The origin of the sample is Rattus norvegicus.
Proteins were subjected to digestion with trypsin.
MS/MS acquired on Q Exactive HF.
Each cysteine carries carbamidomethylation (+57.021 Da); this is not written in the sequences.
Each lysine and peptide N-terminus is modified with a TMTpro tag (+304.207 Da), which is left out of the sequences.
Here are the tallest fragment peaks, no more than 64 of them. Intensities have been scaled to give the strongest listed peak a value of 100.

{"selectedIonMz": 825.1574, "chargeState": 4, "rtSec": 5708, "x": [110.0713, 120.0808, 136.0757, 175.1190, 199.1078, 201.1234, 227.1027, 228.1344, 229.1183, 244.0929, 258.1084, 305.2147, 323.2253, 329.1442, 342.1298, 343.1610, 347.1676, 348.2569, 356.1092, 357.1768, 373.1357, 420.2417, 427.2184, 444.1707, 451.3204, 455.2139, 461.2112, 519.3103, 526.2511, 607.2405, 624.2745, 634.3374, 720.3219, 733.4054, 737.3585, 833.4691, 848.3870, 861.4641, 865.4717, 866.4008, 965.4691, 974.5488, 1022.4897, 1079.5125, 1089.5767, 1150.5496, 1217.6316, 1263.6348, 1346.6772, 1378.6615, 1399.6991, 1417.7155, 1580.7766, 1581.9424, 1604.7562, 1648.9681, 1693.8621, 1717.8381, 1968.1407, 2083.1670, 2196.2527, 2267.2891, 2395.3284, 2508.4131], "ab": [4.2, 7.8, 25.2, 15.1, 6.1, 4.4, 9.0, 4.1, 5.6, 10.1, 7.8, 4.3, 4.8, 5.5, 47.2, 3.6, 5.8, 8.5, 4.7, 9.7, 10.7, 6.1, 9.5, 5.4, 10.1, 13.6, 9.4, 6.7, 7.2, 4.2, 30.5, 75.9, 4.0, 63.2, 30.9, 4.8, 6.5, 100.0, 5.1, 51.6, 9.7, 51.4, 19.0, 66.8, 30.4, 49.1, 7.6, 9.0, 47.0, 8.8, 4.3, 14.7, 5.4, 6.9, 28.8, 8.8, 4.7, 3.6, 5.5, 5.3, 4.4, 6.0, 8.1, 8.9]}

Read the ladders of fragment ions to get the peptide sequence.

With m/z 825.1574 and charge 4+, the precursor has a neutral mass of 3296.600 Da.

y series, C-terminal residue first, counted from water plus a proton (19.018):
y1 175.1190: +156.1012 = R
y3 347.1676: +172.0486 = a gap that fits D + G (order open)
y4 461.2112: +114.0436 = N
y5 624.2745: +163.0633 = Y
y6 737.3585: +113.0840 = L/I
y7 866.4008: +129.0423 = E
y8 965.4691: +99.0683 = V
y9 1022.4897: +57.0206 = G
y10 1079.5125: +57.0228 = G
y11 1150.5496: +71.0371 = A
y12 1263.6348: +113.0852 = L/I
y13 1378.6615: +115.0267 = D
y15 1604.7562: +226.0947 = a gap that fits E + P (order open)
y16 1717.8381: +113.0819 = L/I
From the final y ion to the full peptide (MH+): 1579.77 = a gap (residues unknown)

b ladder from the N-terminus, baseline proton = 1.007:
b1 420.2417: +419.2344 = D with the terminal +304.21
b2 519.3103: +99.0686 = V
b3 634.3374: +115.0271 = D
b4 733.4054: +99.0680 = V
b5 861.4641: +128.0587 = Q
b6 974.5488: +113.0847 = L/I
b7 1089.5767: +115.0279 = D
b8 1217.6316: +128.0549 = Q
b9 1346.6772: +129.0456 = E
b10 1417.7155: +71.0383 = A
b11 1580.7766: +163.0611 = Y
b12 1693.8621: +113.0855 = L/I

Partial sequence: DVDVQLDQEAYL[gap 226.0947]DLAGGVELYN[gap 172.0486]R. Any L could be I.

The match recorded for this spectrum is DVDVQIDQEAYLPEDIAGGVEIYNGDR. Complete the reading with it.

226.0947 Da is PE, whose residues add up to 226.095.
172.0486 Da is GD, whose residues add up to 172.048.
Peptide mass: 3296.601 Da (calculated).

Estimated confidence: 99%
Fragment ions:
136.0757	immonium Y
175.1190	y1
199.1078	int. PE-CO
201.1234	int. ID-CO
227.1027	int. PE
228.1344	int. VQ
229.1183	int. ID
244.0929	int. DQ
258.1084	int. QE
305.2147	intact tag
329.1442	int. QEA
342.1298	int. PED
343.1610	int. DVQ
347.1676	y3
357.1768	int. QID
373.1357	int. DQE
420.2417	b1
444.1707	int. DQEA
455.2139	int. LPED
461.2112	y4
519.3103	b2
526.2511	int. PEDIA
624.2745	y5
634.3374	b3
733.4054	b4
737.3585	y6
833.4691	a5
848.3870	y7-H2O
861.4641	b5
866.4008	y7
965.4691	y8
974.5488	b6
1022.4897	y9
1079.5125	y10
1089.5767	b7
1150.5496	y11
1217.6316	b8
1263.6348	y12
1346.6772	b9
1378.6615	y13
1399.6991	b10-H2O
1417.7155	b10
1580.7766	b11
1604.7562	y15
1693.8621	b12
1717.8381	y16